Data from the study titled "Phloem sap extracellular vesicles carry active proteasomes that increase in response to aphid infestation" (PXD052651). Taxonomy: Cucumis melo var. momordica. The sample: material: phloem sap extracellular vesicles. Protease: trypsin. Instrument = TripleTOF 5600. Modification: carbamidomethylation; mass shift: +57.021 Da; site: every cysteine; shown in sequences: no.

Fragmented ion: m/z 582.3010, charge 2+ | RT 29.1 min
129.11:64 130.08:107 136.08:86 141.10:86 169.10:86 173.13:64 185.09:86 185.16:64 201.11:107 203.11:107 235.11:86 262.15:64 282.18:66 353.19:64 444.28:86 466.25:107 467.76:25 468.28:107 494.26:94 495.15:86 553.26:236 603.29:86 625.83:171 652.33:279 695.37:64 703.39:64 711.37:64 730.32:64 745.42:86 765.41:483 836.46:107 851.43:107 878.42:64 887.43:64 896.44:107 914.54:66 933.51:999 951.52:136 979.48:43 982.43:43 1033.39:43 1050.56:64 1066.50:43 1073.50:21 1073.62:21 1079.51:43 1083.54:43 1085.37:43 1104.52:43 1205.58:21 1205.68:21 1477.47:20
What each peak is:
y5	553.26
y6	652.33
y7	765.41
y8	836.46
y9	933.51
b5-H2O	494.26
a2	203.11
int SF	235.11
int PAI	282.18
int PAIVS	468.28
Top candidate: ETPAIVSFGDK, probability 99%
Mods: none
Chemical formula: C52H82N12O18
Mass error: +0.4 ppm
Backbone bonds with an ion: 5 of 10
Protein match: Heat shock 70 kDa protein 15-like (E5676_scaffold347G002400, A0A5D3BXZ3)
Species: Cucumis melo
Neutral mass: 1162.587 Da